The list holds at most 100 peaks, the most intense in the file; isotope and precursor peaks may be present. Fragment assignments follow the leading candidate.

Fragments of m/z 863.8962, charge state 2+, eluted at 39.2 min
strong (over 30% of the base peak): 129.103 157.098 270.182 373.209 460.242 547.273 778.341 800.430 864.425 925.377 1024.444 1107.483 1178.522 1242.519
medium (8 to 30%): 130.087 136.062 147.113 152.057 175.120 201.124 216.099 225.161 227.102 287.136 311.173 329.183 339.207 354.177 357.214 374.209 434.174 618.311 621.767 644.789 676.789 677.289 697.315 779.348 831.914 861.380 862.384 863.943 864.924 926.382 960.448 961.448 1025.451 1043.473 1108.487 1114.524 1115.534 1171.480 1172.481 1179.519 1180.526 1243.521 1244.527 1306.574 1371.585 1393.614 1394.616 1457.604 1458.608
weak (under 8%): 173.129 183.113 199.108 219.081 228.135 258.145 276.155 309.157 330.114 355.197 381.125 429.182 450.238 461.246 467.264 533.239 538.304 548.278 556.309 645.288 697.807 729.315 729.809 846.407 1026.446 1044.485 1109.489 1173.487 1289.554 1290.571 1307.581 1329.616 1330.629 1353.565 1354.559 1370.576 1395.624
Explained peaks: y1 +K (147.113), y2 +E (276.155), y3 +P (373.209), y4 +S (460.242), y5 +S (547.273), y6 +A (618.311), y7 +C[+57.0215] (778.341), y8 +M[+15.9949] (925.377), y9 +V (1024.444), y10 +M[+15.9949] (1171.480), y11 +A (1242.519), y11++ (621.767), y12 +Q (1370.576), y13 +S (1457.604), y13++ (729.315), b2 +GV (157.098), b3 +L (270.182), b4 +S (357.214), b6 +QA (556.309), y1-NH3 (130.087), y2-H2O (258.145), y3-H2O (355.197), y8-CH4SO (861.380), y9-CH4SO (960.448), y10-CH4SO (1107.483), y11-CH4SO (1178.522), y12-CH4SO (1306.574), y12-H2O++ (676.789), y13-CH4SO (1393.614), b4-H2O (339.207), b5-H2O (467.264), b6-H2O (538.304), a2 (129.103), internal-LS-CO (173.129), internal-LS-H2O (183.113), internal-PE-CO (199.108), internal-LS (201.124), internal-SQ (216.099), internal-AM[+15.9949] (219.081), internal-PE (227.102), internal-SQA (287.136), internal-LSQ-H2O (311.173), internal-LSQ (329.183), internal-SQAM[+15.9949] (434.174), y3 M+1 (374.209), y4 M+1 (461.246), y5 M+1 (548.278), y12-H2O++ M+1 (677.289), y7 M+1 (779.348), y8-CH4SO M+1 (862.384), y8 M+1 (926.382), y9-CH4SO M+1 (961.448), y9 M+1 (1025.451), y9 M+2 (1026.446), y10-CH4SO M+1 (1108.487), y10-CH4SO M+2 (1109.489), y10 M+1 (1172.481), y10 M+2 (1173.487), y11-CH4SO M+1 (1179.519), y11-CH4SO M+2 (1180.526), y11 M+1 (1243.521), y11 M+2 (1244.527), y12-CH4SO M+1 (1307.581), y12 M+1 (1371.585), y13-CH4SO M+1 (1394.616), y13-CH4SO M+2 (1395.624), y13 M+1 (1458.608)
Suggested sequence: GVLSQAM[+15.9949]VM[+15.9949]C[+57.0215]ASSPEK
Estimated probability: 0.99
Mods: oxidation on M7, oxidation on M9 and carbamidomethylation on C10 | Chemical formula: C69H119N19O26S3 | Calculated mass: 1725.7736 Da | Share of listed intensity explained: 76% | Cleavages seen: 14 of 15 | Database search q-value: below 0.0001 | Taxon: Homo sapiens | Measured neutral mass: 1725.778 Da | Residues whose order the peaks leave open: G1-V2

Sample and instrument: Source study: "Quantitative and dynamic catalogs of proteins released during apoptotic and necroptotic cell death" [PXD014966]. Organism: Homo sapiens. The proteins were cleaved with trypsin. Which fragmentation method? HCD.